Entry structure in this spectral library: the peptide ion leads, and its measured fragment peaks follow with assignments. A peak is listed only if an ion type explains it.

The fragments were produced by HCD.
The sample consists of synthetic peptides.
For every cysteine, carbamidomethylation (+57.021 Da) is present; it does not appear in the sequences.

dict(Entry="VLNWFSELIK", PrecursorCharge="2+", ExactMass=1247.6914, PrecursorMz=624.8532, mz=np.array([130.086, 147.113, 185.165, 213.160, 228.134, 260.197, 273.135, 301.130, 327.203, 373.281, 414.214, 448.197, 461.756, 485.287, 502.325, 510.264, 513.282, 518.777, 566.807, 575.319, 589.356, 615.850, 616.341, 632.357, 643.325, 660.350, 736.424, 922.503, 972.480, 989.507, 1019.522, 1036.546, 1085.565, 1102.585, 1132.600, 1149.629]), I=np.array([2, 9, 60, 47, 5, 3, 9, 7, 23, 3, 1, 1, 2, 7, 2, 4, 5, 17, 2, 7, 18, 3, 22, 1, 1, 2, 49, 38, 1, 2, 7, 100, 2, 1, 2, 9]), ann=["y1-17", "y1", "a2", "b2", "int(LN)", "y2", "int(NW-28)", "int(NW)", "b3", "y3", "int(LNW)", "int(NWF)", "y7(2+)", "a4", "y4", "y8-17(2+)", "b4", "y8(2+)", "y9-17(2+)", "y9(2+)", "y5", "precursor-18(2+)", "precursor-17(2+)", "a5", "b5-17", "b5", "y6", "y7", "b8-17", "b8", "y8-17", "y8", "b9-17", "b9", "y9-17", "y9"])
Certainty: 99%

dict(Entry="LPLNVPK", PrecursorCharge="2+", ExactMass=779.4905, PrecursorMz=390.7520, mz=np.array([101.108, 129.102, 130.087, 147.113, 183.149, 211.144, 226.155, 228.134, 244.165, 325.187, 327.203, 334.210, 343.232, 424.256, 438.271, 440.248, 457.278, 521.311, 570.359, 667.412]), I=np.array([3, 22, 16, 40, 34, 18, 11, 9, 79, 50, 4, 100, 9, 33, 5, 3, 21, 4, 34, 31]), ann=["immonium K", "y1-18", "y1-17", "y1", "a2", "b2", "y2-18", "int(LN)", "y2", "int(PLN)", "int(LNV)", "y6(2+)", "y3", "int(PLNV)", "b4", "y4-17", "y4", "int(PLNVP)", "y5", "y6"])
Certainty: 99%

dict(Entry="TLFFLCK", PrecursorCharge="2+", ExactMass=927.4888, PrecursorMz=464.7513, mz=np.array([120.081, 129.102, 130.086, 133.043, 147.113, 187.144, 215.139, 233.164, 246.127, 261.159, 267.148, 274.122, 289.132, 290.114, 295.144, 307.143, 357.683, 362.205, 408.229, 420.227, 567.296, 714.364, 827.447]), I=np.array([19, 4, 2, 3, 7, 100, 22, 4, 2, 2, 8, 6, 7, 3, 13, 40, 1, 2, 6, 23, 15, 30, 1]), ann=["immonium F", "y1-18", "y1-17", "immonium C(cam)", "y1", "a2", "b2", "int(LF-28)", "int(LC-28)", "int(LF)", "int(FF-28)", "int(LC)", "y2-18", "y2-17", "int(FF)", "y2", "y5(2+)", "b3", "int(LFF)", "y3", "y4", "y5", "y6"])
Certainty: 99%